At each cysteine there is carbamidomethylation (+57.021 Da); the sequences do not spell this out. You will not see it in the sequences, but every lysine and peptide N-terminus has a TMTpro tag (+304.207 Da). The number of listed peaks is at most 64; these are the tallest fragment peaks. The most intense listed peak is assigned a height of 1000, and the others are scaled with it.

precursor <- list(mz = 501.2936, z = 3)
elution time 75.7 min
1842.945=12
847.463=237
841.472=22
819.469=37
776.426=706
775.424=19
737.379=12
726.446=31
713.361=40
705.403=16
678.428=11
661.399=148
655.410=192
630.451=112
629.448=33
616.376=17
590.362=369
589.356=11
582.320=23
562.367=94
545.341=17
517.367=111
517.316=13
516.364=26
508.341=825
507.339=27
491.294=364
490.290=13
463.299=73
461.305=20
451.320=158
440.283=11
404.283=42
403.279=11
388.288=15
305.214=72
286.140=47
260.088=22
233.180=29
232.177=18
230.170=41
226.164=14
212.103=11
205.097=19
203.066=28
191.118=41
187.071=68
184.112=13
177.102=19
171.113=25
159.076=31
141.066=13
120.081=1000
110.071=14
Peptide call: WVADAFGK (99%)
PTMs: only the fixed ones; Formula: C59[13C]14H110N12[15N]4O17; Backbone bonds with an ion: 7 of 7; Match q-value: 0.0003; Source protein: H(+)/Cl(-) exchange transporter 4 (Clcn4, P51794); Protein's organism: Rattus norvegicus; Stretches of unproven order: none
Identified fragments:
1842.945=12 [none]
847.463=237 [b5]
841.472=22 [y5]
819.469=37 [a5]
776.426=706 [b4]
775.424=19 [none]
737.379=12 [none]
726.446=31 [y4]
713.361=40 [none]
705.403=16 [none]
678.428=11 [none]
661.399=148 [b3]
655.410=192 [y3]
630.451=112 [none]
629.448=33 [none]
616.376=17 [none]
590.362=369 [b2]
589.356=11 [none]
582.320=23 [none]
562.367=94 [a2]
545.341=17 [none]
517.367=111 [none]
517.316=13 [none]
516.364=26 [none]
508.341=825 [y2]
507.339=27 [none]
491.294=364 [b1]
490.290=13 [none]
463.299=73 [a1]
461.305=20 [none]
451.320=158 [y1]
440.283=11 [none]
404.283=42 [none]
403.279=11 [none]
388.288=15 [none]
305.214=72 [whole tag]
286.140=47 [internal VAD]
260.088=22 [none]
233.180=29 [none]
232.177=18 [none]
230.170=41 [none]
226.164=14 [y1^2+]
212.103=11 [none]
205.097=19 [internal FG]
203.066=28 [none]
191.118=41 [none]
187.071=68 [internal AD]
184.112=13 [none]
177.102=19 [internal FG-28]
171.113=25 [internal VA]
159.076=31 [internal AD-28]
141.066=13 [none]
120.081=1000 [imm. F]
110.071=14 [none]

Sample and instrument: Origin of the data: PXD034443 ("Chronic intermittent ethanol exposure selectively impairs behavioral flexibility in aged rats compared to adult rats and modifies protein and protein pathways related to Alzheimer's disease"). The sample material stems from Rattus norvegicus. The sample: material: hippocampus; time: aged (70 weeks old at start); tmt mix: ethanol gavage and water gavage rats; fraction: 15. Digestion was done with trypsin. The peptides were measured on Q Exactive HF.